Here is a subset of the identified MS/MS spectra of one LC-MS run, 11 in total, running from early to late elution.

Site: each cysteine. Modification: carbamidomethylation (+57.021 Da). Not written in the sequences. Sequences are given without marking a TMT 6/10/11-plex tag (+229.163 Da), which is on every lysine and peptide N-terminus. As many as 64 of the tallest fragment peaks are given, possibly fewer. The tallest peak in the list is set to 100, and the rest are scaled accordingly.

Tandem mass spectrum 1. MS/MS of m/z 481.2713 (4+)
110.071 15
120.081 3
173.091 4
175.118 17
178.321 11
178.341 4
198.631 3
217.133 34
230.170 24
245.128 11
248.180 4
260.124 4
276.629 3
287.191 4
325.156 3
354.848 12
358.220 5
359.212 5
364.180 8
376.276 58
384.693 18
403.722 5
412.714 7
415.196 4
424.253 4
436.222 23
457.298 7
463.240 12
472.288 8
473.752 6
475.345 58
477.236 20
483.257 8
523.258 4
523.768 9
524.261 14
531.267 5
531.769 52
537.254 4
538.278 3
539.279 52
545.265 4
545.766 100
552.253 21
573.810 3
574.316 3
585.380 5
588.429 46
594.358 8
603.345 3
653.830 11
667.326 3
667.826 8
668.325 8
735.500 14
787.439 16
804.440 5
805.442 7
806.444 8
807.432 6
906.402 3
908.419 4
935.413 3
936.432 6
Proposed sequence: GHDEREHPFLVK
Estimated probability: 99%
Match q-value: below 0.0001
Residues the ladder does not order: none
Assigned peaks: 545.77: b7^2+, 376.28: y1, 475.35: y2, 539.28: b3, 588.43: y3, 217.13: PF-28 internal, 230.17: cleaved tag, 552.25: EREH internal, 477.24: b6^2+, 110.07: imm(H), 735.50: y4, 245.13: PF internal, 668.33: b4, 667.83: b9^2+, 364.18: b7^3+, 412.71: b5^2+, 936.43: b6-17, 415.20: ERE internal, 424.25: b2, 537.25: b7-17^2+, 287.19: b1, 120.08: imm(F)

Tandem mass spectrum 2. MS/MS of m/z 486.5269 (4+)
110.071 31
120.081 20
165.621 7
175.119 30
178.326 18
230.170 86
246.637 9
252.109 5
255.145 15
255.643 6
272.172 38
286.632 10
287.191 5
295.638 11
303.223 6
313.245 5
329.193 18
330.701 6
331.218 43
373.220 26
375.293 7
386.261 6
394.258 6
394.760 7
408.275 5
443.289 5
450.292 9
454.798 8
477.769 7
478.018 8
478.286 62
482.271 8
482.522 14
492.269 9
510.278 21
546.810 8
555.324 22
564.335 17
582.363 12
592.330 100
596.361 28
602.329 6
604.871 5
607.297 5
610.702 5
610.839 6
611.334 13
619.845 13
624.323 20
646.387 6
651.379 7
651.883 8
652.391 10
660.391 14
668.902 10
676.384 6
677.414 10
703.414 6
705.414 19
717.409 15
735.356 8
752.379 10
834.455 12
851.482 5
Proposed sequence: TFNLEKQNHTPR
Estimated probability: 99%
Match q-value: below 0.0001
Residues the ladder does not order: none
Assigned peaks: 592.33: b3, 230.17: cleaved tag, 478.29: b2, 331.22: b1, 272.17: y2, 110.07: imm(H), 175.12: y1, 596.36: b6^2+, 373.22: y3, 555.32: y7^2+, 510.28: y4, 624.32: y5, 120.08: imm(F), 705.41: b4, 564.34: a3, 255.15: y2-17, 717.41: b8^2+, 482.52: precursor-17^4+ isotope, 660.39: b7^2+, 611.33: y8-17^2+, 619.85: y8^2+, 834.46: b5, 677.41: a4, 752.38: y6, 246.64: y4-18^2+, 492.27: y4-18, 450.29: a2, 735.36: y6-17, 546.81: y7-17^2+, 651.88: b7-17^2+, 482.27: precursor-17^4+, 651.38: b7-18^2+, 676.38: y9^2+, 303.22: a1, 255.64: y4^2+, 610.84: y8-18^2+, 607.30: y5-17, 252.11: NH internal

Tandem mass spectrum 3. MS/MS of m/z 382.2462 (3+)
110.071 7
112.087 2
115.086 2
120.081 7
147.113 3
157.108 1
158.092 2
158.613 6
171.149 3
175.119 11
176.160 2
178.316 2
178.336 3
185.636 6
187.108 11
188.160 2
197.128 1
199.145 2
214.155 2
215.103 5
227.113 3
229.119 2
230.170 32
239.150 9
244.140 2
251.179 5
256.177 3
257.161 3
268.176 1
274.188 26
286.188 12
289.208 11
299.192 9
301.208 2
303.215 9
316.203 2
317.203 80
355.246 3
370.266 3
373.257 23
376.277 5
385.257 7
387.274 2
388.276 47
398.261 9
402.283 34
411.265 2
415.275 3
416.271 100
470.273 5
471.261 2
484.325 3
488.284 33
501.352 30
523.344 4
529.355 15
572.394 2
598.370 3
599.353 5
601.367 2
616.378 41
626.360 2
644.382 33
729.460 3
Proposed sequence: SVVTLLQR
Estimated probability: 90%
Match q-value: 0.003
Residues the ladder does not order: V3-T4, L6-Q7
Assigned peaks: 416.27: b2, 317.20: b1, 388.28: a2, 616.38: b4, 230.17: cleaved tag, 529.36: y4, 289.21: a1, 175.12: y1, 398.26: b2-18, 598.37: b4-18, 729.46: b5, 171.15: VV-28 internal, 158.09: y1-17, 112.09: imm(R-17), 199.15: VV internal, 157.11: y1-18

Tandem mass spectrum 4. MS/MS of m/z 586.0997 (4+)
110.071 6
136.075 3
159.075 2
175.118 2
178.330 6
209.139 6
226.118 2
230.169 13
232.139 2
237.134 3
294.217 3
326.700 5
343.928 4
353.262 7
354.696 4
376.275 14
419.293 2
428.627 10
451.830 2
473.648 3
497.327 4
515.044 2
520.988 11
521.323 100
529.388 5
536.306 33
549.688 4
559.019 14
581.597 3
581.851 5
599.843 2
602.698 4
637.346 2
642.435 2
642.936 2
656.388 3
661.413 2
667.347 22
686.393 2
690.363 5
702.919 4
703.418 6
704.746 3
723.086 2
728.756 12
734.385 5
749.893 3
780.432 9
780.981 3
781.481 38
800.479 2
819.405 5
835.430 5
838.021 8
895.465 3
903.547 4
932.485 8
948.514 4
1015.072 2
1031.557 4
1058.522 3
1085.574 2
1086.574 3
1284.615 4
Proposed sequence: KLKPEYDIMCK
Estimated probability: 99%
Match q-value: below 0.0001
Residues the ladder does not order: L2-K3, P4-E5
Assigned peaks: 521.32: b7^3+, 781.48: b7^2+, 536.31: y2, 667.35: y3, 559.02: b8^3+, 376.28: y1, 230.17: cleaved tag, 428.63: b5^3+, 780.43: y4, 838.02: b8^2+, 353.26: b3^3+, 581.85: precursor-18^4+ isotope, 529.39: b3^2+, 602.70: b9^3+, 1284.62: y8, 903.55: b9^2+, 581.60: precursor-18^4+, 895.47: y5, 1058.52: y6, 136.08: imm(Y), 294.22: b1^2+, 642.94: b5^2+ isotope, 642.44: b5^2+

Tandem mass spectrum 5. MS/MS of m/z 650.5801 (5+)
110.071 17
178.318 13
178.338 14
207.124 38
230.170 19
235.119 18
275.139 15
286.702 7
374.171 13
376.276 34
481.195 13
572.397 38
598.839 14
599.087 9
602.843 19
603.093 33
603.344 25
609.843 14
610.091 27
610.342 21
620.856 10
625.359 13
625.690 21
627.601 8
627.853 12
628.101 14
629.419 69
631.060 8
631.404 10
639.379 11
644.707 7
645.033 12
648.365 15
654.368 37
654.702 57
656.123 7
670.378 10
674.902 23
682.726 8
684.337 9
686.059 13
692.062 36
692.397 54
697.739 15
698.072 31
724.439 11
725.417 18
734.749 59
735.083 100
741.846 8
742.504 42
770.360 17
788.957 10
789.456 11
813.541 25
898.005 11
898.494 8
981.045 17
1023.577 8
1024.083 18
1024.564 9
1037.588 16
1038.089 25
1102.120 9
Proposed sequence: SKEVINRPFTNESLQPHALGPVK
Estimated probability: 90%
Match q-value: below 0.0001
Residues the ladder does not order: S1-E12, P16-H17, P21-V22
Assigned peaks: 735.08: b15^3+ isotope, 629.42: y4, 734.75: b15^3+, 654.70: b13^3+ isotope, 692.40: b14^3+ isotope, 742.50: y5, 572.40: y3, 654.37: b13^3+, 692.06: b14^3+, 376.28: y1, 1038.09: b14^2+ isotope, 813.54: y6, 625.69: b12^3+ isotope, 230.17: cleaved tag, 981.05: b13^2+, 110.07: imm(H), 1037.59: b14^2+, 625.36: b12^3+, 286.70: y3^2+

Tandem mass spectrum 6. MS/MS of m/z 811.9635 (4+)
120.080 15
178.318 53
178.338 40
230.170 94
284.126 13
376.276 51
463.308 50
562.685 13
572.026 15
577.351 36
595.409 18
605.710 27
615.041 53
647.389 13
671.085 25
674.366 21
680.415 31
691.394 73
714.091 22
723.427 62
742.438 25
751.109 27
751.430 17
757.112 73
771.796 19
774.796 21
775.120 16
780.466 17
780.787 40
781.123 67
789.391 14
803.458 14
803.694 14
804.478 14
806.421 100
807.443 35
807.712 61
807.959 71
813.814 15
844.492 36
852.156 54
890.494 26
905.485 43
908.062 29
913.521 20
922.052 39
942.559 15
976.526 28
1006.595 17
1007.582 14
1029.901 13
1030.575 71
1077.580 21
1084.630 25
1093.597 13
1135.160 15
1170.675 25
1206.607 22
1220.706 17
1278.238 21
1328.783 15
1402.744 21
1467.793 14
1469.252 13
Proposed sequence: ILRPGGCLFLKEPVETAVDNNSK
Estimated probability: 99%
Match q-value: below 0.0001
Residues the ladder does not order: I1-K11
Assigned peaks: 806.42: y5, 230.17: cleaved tag, 757.11: b16^3+, 691.39: y4, 807.96: precursor-17^4+ isotope, 781.12: b17^3+ isotope, 723.43: b15^3+, 807.71: precursor-17^4+, 852.16: b19^3+, 615.04: b12^3+, 376.28: y1, 463.31: y2, 905.49: y6, 780.79: b17^3+, 922.05: b12^2+, 577.35: y3, 680.42: b14^3+, 976.53: y7, 1084.63: b15^2+, 1170.68: b17^2+, 1206.61: y9, 674.37: y4-17, 1077.58: y8, 1402.74: y11, 595.41: b3-17, 572.03: b11^3+, 1135.16: b16^2+, 120.08: imm(F), 813.81: b18^3+, 789.39: y5-17, 647.39: b13^3+

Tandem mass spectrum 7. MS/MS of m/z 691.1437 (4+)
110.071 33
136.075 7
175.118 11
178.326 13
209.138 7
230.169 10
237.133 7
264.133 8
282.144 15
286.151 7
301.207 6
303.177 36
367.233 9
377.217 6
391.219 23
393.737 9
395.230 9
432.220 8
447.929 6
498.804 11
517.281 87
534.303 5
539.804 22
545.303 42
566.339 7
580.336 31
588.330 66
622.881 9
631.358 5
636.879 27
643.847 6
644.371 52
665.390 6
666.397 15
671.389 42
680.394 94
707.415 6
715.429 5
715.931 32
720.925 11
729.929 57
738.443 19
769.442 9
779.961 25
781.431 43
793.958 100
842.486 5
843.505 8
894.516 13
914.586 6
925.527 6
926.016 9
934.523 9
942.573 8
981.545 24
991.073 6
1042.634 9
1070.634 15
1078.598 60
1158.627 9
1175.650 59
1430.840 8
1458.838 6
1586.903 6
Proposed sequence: ATDLRPIYISVQPPSLHVLEQR
Estimated probability: 99%
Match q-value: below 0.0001
Residues the ladder does not order: T2-D3, L4-R5, P6-I7
Assigned peaks: 793.96: b12^2+, 680.39: b10^2+, 517.28: b3, 588.33: y10^2+, 1078.60: y9, 1175.65: y10, 729.93: b11^2+, 644.37: y5, 781.43: y6, 545.30: y4, 671.39: b10-18^2+, 303.18: y2, 110.07: imm(H), 580.34: b8^2+, 636.88: b9^2+, 981.55: y8, 391.22: y6^2+, 539.80: y9^2+, 282.14: PPS internal, 894.52: y7, 720.93: b11-18^2+, 175.12: y1, 498.80: b7^2+, 230.17: cleaved tag, 934.52: b15^2+, 769.44: b5-17, 1158.63: y10-17, 395.23: PPSL internal, 926.02: b15-17^2+, 393.74: b5^2+, 264.13: PPS-18 internal, 432.22: y3, 209.14: HV-28 internal, 136.08: imm(Y), 286.15: y2-17, 237.13: HV internal, 925.53: b15-18^2+, 991.07: b16^2+, 1586.90: b12, 643.85: y11-17^2+, 1458.84: b11, 301.21: b1, 842.49: b13^2+, 534.30: PSLHV internal, 631.36: PPSLHV internal

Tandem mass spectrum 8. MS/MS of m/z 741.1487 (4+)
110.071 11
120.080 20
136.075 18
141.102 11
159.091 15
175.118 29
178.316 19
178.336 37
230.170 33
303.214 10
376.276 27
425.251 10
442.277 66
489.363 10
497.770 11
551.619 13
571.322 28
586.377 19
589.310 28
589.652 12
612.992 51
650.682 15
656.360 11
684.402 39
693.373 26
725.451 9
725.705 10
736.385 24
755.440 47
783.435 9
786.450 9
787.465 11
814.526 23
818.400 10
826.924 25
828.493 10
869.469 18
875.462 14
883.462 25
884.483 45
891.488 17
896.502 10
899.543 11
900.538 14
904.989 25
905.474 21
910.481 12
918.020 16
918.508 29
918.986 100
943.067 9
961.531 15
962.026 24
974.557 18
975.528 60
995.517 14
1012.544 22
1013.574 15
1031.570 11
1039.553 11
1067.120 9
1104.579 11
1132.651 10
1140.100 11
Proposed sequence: RAPPGGCEERELALALQEALEPAVR
Estimated probability: 90%
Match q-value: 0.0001
Residues the ladder does not order: R1-A13, P22-V24
Assigned peaks: 918.99: b15^2+, 442.28: y4, 975.53: b16^2+, 612.99: b15^3+, 755.44: y7, 884.48: y8, 684.40: y6, 230.17: cleaved tag, 175.12: y1, 589.31: b14^3+, 571.32: y5, 693.37: b17^3+, 883.46: b14^2+, 826.92: b13^2+, 736.39: b18^3+, 1012.54: y9, 650.68: b16^3+, 995.52: y9-17, 551.62: b13^3+, 910.48: b15-17^2+, 1039.55: b17^2+, 497.77: y9-18^2+, 818.40: b13-17^2+, 425.25: y4-17

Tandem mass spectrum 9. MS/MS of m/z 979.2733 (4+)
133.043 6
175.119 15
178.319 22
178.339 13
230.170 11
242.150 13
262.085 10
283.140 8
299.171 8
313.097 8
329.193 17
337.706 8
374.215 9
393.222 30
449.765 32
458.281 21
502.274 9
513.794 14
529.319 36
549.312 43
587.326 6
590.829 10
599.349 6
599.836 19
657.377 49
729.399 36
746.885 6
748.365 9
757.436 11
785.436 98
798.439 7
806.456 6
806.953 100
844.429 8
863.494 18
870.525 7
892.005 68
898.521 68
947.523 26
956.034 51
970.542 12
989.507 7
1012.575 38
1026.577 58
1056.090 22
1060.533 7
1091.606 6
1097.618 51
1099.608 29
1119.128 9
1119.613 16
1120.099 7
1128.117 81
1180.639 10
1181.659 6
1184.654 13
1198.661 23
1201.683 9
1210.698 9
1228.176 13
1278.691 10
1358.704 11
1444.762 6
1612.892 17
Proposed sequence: DIAQQLQATCTSLGSSIQGLPTNVKDQVQQAR
Estimated probability: 99%
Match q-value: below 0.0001
Residues the ladder does not order: D1-I2, P21-V24, Q27-V28, Q30-A31
Assigned peaks: 806.95: y12^2+, 785.44: b5, 1128.12: y19^2+, 892.01: y14^2+, 898.52: b6, 1026.58: b7, 956.03: y15^2+, 1097.62: b8, 657.38: b4, 1012.58: y16^2+, 729.40: y6, 529.32: b3, 1099.61: y18^2+, 947.52: y15-17^2+, 1198.66: b9, 1056.09: y17^2+, 458.28: b2, 863.49: y13^2+, 1612.89: y12, 1119.61: y19-17^2+, 175.12: y1, 1228.18: y21^2+, 1184.65: y20^2+, 242.15: QL internal, 230.17: cleaved tag, 757.44: a5, 1358.70: b10, 1278.69: y22^2+, 262.09: TC internal, 374.22: y3, 1201.68: y8, 502.27: y4, 299.17: IQG internal, 844.43: y7, 870.53: a6, 798.44: y12-17^2+, 133.04: imm(C(cam)), 1444.76: y25^2+

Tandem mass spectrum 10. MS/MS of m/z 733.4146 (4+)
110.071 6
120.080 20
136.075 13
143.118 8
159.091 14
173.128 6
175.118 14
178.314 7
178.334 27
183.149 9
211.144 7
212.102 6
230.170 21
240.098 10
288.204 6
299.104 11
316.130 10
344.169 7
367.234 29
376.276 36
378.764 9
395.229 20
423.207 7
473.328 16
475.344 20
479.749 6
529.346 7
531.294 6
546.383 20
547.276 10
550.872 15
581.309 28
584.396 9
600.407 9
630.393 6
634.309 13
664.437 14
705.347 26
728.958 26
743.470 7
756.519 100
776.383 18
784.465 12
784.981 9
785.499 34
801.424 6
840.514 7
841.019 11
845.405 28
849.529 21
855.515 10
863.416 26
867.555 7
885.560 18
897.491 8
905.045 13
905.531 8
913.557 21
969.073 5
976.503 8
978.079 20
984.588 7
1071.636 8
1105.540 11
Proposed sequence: MADSAASLEQQLEQVKLTLLQR
Estimated probability: 99%
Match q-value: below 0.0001
Residues the ladder does not order: M1-D3, K16-L17, L19-Q21
Assigned peaks: 785.50: y11^2+, 845.41: b7-18, 728.96: y10^2+, 705.35: b5, 863.42: b7, 849.53: y12^2+, 230.17: cleaved tag, 913.56: y13^2+, 978.08: y14^2+, 776.38: b6, 550.87: y7^2+, 664.44: y9^2+, 175.12: y1, 905.05: y13-17^2+, 634.31: b4, 841.02: y12-17^2+, 1105.54: b9, 547.28: b3, 600.41: y8^2+, 976.50: b8, 529.35: y4, 630.39: y5, 969.07: y14-18^2+

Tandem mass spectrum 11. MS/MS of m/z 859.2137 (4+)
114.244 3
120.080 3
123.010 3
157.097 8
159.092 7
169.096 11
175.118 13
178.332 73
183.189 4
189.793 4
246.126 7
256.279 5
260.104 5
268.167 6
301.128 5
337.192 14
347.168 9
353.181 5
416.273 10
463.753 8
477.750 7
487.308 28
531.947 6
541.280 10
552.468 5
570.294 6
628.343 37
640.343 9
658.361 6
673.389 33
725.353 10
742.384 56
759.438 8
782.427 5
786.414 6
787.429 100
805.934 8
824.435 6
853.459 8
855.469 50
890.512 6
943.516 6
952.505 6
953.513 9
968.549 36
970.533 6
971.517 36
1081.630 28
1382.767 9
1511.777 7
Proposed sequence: SVAWNPSPAVCLVAAAVEDSVLLLNPALGDR
Estimated probability: 99%
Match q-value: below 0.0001
Residues the ladder does not order: S1-V2, P6-S7, P8-L12, V13-A16, V17-E18, D19-V21, P26-L28, G29-D30
Assigned peaks: 787.43: b5, 742.38: y7, 855.47: y8, 628.34: y6, 968.55: y9, 971.52: b7, 673.39: b4, 1081.63: y10, 487.31: b3, 175.12: y1, 169.10: PA internal, 416.27: b2, 541.28: PAVCL internal, 725.35: y7-17, 1382.77: y13, 953.51: b7-18, 347.17: y3, 759.44: a5, 805.93: y15^2+, 159.09: imm(W), 1511.78: b12, 268.17: PAV internal, 943.52: a7, 353.18: PSPA internal, 301.13: WN internal, 260.10: VC internal

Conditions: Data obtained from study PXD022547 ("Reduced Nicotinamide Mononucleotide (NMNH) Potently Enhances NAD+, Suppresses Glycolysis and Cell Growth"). This one is from Homo sapiens. The study tests whether reduced nicotinamide mononucleotide (NMNH) raises NAD+ and NADH more strongly than NMN and how it affects glycolysis, the TCA cycle and cell growth. Proteomics of human cultured cells treated with NMNH or control used TMT sixplex labelling, so each run holds a mix of conditions, apparently split into HPLC fractions. Conditions of this sample: material: cultured cells. Proteins were digested with trypsin. The mass spectrometer used was Orbitrap Fusion Lumos, with HCD as the fragmentation method.